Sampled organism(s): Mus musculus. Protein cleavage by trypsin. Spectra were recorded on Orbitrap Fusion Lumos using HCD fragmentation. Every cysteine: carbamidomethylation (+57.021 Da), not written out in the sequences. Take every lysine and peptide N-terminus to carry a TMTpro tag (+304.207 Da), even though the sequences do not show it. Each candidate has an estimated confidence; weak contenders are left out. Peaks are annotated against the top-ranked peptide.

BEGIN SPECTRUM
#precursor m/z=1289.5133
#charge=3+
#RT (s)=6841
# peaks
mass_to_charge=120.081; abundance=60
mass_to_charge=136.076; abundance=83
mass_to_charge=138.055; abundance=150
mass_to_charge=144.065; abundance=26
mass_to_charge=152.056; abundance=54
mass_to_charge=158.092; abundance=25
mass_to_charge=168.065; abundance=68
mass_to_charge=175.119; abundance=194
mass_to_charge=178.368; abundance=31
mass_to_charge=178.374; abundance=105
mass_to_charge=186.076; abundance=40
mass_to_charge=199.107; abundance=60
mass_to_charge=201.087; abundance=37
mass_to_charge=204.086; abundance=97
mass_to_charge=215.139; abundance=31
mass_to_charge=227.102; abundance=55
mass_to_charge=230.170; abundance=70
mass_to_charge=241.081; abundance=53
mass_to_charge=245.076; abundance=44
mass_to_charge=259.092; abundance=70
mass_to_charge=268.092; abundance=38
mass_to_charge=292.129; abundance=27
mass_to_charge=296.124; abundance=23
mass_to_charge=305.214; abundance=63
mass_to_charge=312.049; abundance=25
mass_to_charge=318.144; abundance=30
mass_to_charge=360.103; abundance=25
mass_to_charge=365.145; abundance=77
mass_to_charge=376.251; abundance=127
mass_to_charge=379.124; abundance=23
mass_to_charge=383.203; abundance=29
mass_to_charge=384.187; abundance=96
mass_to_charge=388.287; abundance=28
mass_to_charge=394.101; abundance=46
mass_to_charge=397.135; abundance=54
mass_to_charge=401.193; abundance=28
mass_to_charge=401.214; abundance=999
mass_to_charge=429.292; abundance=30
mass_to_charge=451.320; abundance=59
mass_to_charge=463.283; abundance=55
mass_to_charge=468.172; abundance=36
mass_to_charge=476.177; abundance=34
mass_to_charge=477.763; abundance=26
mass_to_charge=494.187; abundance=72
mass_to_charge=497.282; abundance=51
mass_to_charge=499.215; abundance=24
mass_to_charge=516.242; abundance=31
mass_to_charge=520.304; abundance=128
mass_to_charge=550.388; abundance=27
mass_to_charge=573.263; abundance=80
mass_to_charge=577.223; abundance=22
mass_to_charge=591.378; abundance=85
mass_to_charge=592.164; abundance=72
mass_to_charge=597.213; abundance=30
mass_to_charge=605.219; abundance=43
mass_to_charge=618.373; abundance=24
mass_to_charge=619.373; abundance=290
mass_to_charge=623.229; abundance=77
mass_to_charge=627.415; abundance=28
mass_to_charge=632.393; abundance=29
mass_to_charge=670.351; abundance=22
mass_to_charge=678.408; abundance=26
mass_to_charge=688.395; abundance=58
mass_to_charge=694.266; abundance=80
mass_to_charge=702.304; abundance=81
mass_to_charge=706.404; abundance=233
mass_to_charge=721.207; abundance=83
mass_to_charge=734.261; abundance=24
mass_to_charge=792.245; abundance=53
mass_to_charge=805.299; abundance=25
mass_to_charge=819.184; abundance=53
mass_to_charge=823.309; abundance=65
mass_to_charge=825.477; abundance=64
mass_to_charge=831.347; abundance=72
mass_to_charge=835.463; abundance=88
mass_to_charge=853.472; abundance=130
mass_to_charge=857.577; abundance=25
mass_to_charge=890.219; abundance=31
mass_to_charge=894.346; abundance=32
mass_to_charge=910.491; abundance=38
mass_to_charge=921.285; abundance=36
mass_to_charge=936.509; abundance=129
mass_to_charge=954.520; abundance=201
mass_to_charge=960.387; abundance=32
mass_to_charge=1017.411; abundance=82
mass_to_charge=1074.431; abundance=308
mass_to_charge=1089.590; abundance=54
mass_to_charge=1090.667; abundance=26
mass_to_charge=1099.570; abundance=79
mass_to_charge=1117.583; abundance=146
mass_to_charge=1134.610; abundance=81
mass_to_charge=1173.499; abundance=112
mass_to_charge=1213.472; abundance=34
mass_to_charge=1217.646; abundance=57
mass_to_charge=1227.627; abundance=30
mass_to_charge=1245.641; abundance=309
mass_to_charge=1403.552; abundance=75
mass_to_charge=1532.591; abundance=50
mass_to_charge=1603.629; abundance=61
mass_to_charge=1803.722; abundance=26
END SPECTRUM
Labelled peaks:
401.214,y3
1245.641,b9
1074.431,y10
619.373,b4
706.404,b5
954.520,b7
175.119,y1
1117.583,b8
853.472,b6
936.509,b7-H2O
520.304,b3
376.251,b1
1173.499,y11
384.187,y3-NH3
835.463,b6-H2O
591.378,a4
136.076,imm(Y)
1017.411,y9
702.304,y6
573.263,y5
1099.570,b8-H2O
1403.552,y13
831.347,y7
259.092,int(EE)
825.477,a6
305.214,whole tag
1603.629,y15
120.081,imm(F)
199.107,int(PE-CO)
688.395,b5-H2O
1217.646,a9
463.283,b2
227.102,int(PE)
1089.590,a8
241.081,int(EE-H2O)
819.184,int(PES[Phospho]S[Phospho]EE)
1532.591,y14
394.101,int(PES[Phospho])
245.076,int(ED)
201.087,int(EA)
960.387,y8
516.242,y4
1227.627,b9-H2O
383.203,y3-H2O
292.129,int(YQ)
1803.722,y17
678.408,a5
360.103,int(EDD)
158.092,y1-NH3
499.215,y4-NH3
Call: ASGVSFTYQPES[Phospho]S[Phospho]EEAEAEDDVGGEEEGDPER [almost certain]
Elemental formula: C147[13C]7H231N37[15N]2O73P2
Monoisotopic mass: 3865.5213 Da
Precursor error: -0.8 ppm
Backbone bonds with an ion: 23 of 31
Precursor neutral mass: 3865.518 Da
Stretches of unproven order: P10-E15, A16-E17, P30-E31